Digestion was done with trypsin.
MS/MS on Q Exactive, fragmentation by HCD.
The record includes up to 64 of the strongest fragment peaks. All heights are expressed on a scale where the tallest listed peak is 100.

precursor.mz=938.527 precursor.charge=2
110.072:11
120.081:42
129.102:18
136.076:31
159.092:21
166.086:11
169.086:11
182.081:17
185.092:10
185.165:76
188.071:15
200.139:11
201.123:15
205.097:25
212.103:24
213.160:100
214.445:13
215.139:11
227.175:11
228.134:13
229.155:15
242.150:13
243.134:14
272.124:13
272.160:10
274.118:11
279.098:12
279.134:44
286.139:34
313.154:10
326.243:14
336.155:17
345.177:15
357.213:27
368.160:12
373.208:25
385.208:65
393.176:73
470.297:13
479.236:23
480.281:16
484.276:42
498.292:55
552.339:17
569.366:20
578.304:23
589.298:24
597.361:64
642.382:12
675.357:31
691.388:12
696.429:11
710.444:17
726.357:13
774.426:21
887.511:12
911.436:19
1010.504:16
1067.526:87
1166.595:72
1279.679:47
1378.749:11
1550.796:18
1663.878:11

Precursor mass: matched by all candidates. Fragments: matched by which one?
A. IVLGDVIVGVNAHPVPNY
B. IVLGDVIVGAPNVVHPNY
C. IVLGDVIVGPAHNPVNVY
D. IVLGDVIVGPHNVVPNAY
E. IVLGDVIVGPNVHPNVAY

A (IVLGDVIVGVNAHPVPNY). The b and y ions that match come to 17 for A, 14 for B, 13 for C, 13 for D and 13 for E.

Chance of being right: 0.90
Peak annotations:
110.072: imm H
136.076: imm Y
182.081: y1
185.165: a2
212.103: int. PN
213.160: b2
272.124: int. GDV
279.098: y2-NH3
286.139: int. LGD
326.243: b3
385.208: int. VLGD
393.176: y3
470.297: a5
480.281: b5-H2O
498.292: b5
569.366: a6
589.298: y5
597.361: b6
710.444: b7
726.357: y6
911.436: y8
1010.504: y9
1067.526: y10
1166.595: y11
1279.679: y12
1378.749: y13
1550.796: y15
1663.878: y16